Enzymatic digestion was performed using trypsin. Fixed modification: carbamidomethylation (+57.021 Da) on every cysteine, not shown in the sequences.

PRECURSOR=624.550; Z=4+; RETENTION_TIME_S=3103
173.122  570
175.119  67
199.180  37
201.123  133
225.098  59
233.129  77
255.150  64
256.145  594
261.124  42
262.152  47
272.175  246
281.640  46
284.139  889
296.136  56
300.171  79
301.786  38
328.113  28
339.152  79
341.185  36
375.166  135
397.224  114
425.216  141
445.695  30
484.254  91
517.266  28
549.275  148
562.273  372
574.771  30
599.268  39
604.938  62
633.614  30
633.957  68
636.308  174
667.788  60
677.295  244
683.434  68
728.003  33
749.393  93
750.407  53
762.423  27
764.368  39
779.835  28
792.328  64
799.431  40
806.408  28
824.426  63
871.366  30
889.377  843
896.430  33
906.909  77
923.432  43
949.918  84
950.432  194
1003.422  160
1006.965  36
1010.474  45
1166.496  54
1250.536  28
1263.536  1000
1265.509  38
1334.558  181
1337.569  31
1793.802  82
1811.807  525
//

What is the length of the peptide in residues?
It contains 22 residues.

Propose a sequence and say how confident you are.
SIPWISPGVSHAPYNPDDHYSR (prob. 99%)

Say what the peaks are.
175.119  y1
201.123  b2
225.098  internal-SH
233.129  internal-PY-CO
256.145  internal-PW-CO
261.124  internal-PY
262.152  y2
272.175  internal-WI-CO
281.640  y4++
284.139  internal-PW
296.136  internal-SHA
300.171  internal-WI
328.113  internal-PDD
339.152  y5++
375.166  internal-PYN
397.224  internal-IPW
425.216  y3
484.254  b4
549.275  internal-PGVSHA
562.273  y4
633.614  y17+++
667.788  y11++
677.295  y5
779.835  y13++
792.328  y6
871.366  y7-H2O
889.377  y7
949.918  y17++
1003.422  y8
1166.496  y9
1263.536  y10
1334.558  y11
1793.802  y16-H2O
1811.807  y16

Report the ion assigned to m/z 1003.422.
The m/z 1003.422 peak is y8, meaning the last 8 residues (NPDDHYSR), charge 1+.

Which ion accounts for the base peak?
m/z 1263.536 represents y10, namely the last 10 residues (PYNPDDHYSR), charge 1+.

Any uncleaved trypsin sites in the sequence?
The peptide contains none.